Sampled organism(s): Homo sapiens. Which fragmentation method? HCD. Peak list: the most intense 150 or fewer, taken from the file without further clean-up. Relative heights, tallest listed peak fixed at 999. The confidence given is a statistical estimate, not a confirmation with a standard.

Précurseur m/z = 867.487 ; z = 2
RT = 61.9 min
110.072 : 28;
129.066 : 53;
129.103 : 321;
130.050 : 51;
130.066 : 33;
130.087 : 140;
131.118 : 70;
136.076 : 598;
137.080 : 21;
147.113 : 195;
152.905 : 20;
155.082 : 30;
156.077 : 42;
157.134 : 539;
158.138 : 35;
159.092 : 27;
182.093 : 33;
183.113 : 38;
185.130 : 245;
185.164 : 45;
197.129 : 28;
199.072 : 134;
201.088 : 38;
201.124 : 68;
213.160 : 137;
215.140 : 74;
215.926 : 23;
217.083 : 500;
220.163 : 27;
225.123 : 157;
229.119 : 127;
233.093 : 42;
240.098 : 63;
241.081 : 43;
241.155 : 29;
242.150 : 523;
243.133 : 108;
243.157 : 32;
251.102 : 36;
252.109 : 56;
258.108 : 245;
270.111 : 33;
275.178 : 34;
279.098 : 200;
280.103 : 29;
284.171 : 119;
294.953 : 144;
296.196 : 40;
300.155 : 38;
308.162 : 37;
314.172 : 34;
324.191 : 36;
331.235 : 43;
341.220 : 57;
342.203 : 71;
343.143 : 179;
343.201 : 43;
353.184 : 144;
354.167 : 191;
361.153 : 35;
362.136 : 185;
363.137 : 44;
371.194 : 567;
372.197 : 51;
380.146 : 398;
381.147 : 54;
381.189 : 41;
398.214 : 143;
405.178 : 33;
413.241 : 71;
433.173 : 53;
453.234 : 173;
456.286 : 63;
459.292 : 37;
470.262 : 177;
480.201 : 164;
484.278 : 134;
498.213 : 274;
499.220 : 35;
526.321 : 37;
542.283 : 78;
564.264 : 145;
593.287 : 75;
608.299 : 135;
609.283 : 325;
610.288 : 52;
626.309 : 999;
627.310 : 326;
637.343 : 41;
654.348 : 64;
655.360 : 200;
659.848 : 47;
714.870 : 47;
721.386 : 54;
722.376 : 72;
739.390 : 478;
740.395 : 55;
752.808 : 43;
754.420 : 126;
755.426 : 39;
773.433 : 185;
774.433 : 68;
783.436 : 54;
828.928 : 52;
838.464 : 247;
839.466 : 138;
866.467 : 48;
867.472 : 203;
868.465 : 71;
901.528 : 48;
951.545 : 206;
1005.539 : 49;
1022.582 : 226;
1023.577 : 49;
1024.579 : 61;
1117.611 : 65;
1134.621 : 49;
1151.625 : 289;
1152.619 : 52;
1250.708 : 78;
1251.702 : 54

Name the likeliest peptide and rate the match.
IQELVEAIVLPMNHK - confident

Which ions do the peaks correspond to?
110.072  imm(H)
129.103  y1-H2O
130.087  y1-NH3
147.113  y1
157.134  internal-AI-CO
158.138  internal-AI-CO iso1
185.130  internal-AI
185.164  internal-LV-CO
201.088  internal-EA
201.124  internal-VE-CO
213.160  internal-LV
215.140  internal-EL-CO
225.123  b2-NH3
229.119  internal-VE
240.098  internal-QE-H2O
242.150  b2
243.133  internal-EL
243.157  b2 iso1
252.109  internal-NH
258.108  internal-QE
284.171  y2
300.155  internal-VEA
314.172  internal-EAI
324.191  internal-ELV-H2O
342.203  internal-ELV
343.143  internal-PMN
343.201  a3
353.184  b3-H2O
354.167  b3-NH3
371.194  b3
372.197  b3 iso1
381.189  y3-NH3
398.214  y3
413.241  internal-LVEA
470.262  internal-QELV
480.201  internal-PMNH
484.278  b4
609.283  y5-NH3
610.288  y5-NH3 iso1
626.309  y5
627.310  y5 iso1
722.376  y6-NH3
739.390  y6
740.395  y6 iso1
755.426  a7
783.436  b7
838.464  y7
839.466  y7 iso1
951.545  y8
1022.582  y9
1023.577  y9 iso1
1024.579  y9 iso2
1151.625  y10
1152.619  y10 iso1
1250.708  y11
1251.702  y11 iso1

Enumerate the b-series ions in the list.
b2, b3, b4 and b7.

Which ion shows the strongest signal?
m/z 626.309: y5, the last 5 residues (PMNHK), charge 1+.